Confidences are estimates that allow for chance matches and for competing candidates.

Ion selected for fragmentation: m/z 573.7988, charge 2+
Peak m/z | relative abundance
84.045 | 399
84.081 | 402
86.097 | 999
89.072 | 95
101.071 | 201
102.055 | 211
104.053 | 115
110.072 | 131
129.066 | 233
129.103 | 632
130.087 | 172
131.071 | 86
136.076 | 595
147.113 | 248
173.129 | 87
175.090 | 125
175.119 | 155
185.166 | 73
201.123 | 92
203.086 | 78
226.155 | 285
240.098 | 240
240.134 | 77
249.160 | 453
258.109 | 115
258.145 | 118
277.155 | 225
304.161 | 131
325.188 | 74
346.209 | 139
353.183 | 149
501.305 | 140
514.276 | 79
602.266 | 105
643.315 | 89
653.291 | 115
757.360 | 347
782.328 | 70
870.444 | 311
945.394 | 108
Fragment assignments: 175.119 = y1 +R; 514.276 = y4 +THT; 643.315 = y5 +E; 757.360 = y6 +N; 870.444 = y7 +I; 277.155 = b2 +IY; 249.160 = a2; 84.045 = imm. E-H2O; 86.097 = imm. L/I; 102.055 = imm. E; 110.072 = imm. H; 136.076 = imm. Y
First choice: IYINETHTR
Confidence in the match: very strong
Monoisotopic mass: 1145.5829 Da
Mass error: +0.1 ppm
Share of listed intensity explained: 47%
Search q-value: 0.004
Measured neutral mass: 1145.583 Da
Specificity: one end was not made by the enzyme

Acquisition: Sample: Mus musculus. Experimental condition: strain: B16F10; material: cells; genotype: stable expression of TurboID-MFN2; extract: streptavidin pull-down of biotinylated proteins. Digest: trypsin. Run on Q Exactive, fragmented with HCD.